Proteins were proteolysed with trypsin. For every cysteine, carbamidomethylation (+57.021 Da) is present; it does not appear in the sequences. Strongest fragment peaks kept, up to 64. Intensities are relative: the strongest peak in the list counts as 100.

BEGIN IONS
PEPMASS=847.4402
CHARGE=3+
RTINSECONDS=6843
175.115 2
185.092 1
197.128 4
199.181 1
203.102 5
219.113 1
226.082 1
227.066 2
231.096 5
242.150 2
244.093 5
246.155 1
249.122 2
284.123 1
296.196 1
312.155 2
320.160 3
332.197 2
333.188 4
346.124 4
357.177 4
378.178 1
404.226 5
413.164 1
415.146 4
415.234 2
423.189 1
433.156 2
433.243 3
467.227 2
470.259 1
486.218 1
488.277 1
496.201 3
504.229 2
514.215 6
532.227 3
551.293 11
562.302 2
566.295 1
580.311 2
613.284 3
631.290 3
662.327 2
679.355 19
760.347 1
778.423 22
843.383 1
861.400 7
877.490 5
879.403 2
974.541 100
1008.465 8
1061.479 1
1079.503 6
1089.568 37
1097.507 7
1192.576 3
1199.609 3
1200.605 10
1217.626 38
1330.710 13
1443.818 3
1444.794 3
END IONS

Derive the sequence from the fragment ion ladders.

In neutral form, the 3+ precursor at m/z 847.4402 has a mass of 2539.299 Da.

y ladder, starting at 19.018 for water plus a proton, read from the C-terminus:
y2 246.155: +227.137 = a gap, perhaps A + R, or L/I + N, or Q + V
y3 333.188: +87.033 = S
y4 404.226: +71.038 = A
y5 551.293: +147.067 = F
y6 679.355: +128.062 = Q
y7 778.423: +99.068 = V
y8 877.490: +99.067 = V
y9 974.541: +97.051 = P
y10 1089.568: +115.027 = D
y11 1217.626: +128.058 = Q
y12 1330.710: +113.084 = L/I
Difference between MH+ and the last y ion: 1209.60 = unidentified residues

b-ion ladder, read starting at the N-terminus, from a single proton (1.007):
b2 231.096: +230.089 = a gap, perhaps E + T
b3 346.124: +115.028 = D
b4 433.156: +87.032 = S
b5 532.227: +99.071 = V
b6 631.290: +99.063 = V
b8 879.403: +248.113 = a gap, perhaps F + T
b10 1097.507: +218.104 = a gap, perhaps A + F

From b 1097.507, y 1330.710 and the neutral mass: 113.10 = L/I

The steps fix <gap 230.089>DSVV<gap 248.113><gap 218.104>LLQDPVVQFAS<gap 227.137>, where a mass stands for residues that they leave open. L is written for L/I.

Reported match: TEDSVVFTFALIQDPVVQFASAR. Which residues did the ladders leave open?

- TE: calculated 230.090, observed 230.089
- FT: calculated 248.116, observed 248.113
- FA: calculated 218.106, observed 218.104
- AR: calculated 227.138, observed 227.137
Total: 2539.296 Da calculated, 2539.299 Da from the precursor.

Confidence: confident
Interpreted peaks:
int(PV) 197.13
a2 203.10
int(FA) 219.11
b2 231.10
int(IQ) 242.15
int(QD) 244.09
y2 246.16
int(FT) 249.12
int(PVV) 296.20
int(DPV) 312.16
int(TFA) 320.16
int(FAL) 332.20
y3 333.19
b3 346.12
int(IQD) 357.18
y4 404.23
b4-H2O 415.15
b4 433.16
int(SVVF) 433.24
int(FTFA) 467.23
int(LIQD) 470.26
a5 504.23
b5-H2O 514.22
b5 532.23
y5 551.29
b6-H2O 613.28
b6 631.29
y6-NH3 662.33
y6 679.36
b7-H2O 760.35
y7 778.42
b8-H2O 861.40
y8 877.49
b8 879.40
y9 974.54
b9-H2O 1008.47
b10-H2O 1079.50
y10 1089.57
b10 1097.51
b11-H2O 1192.58
y11-H2O 1199.61
y11-NH3 1200.61
y11 1217.63
y12 1330.71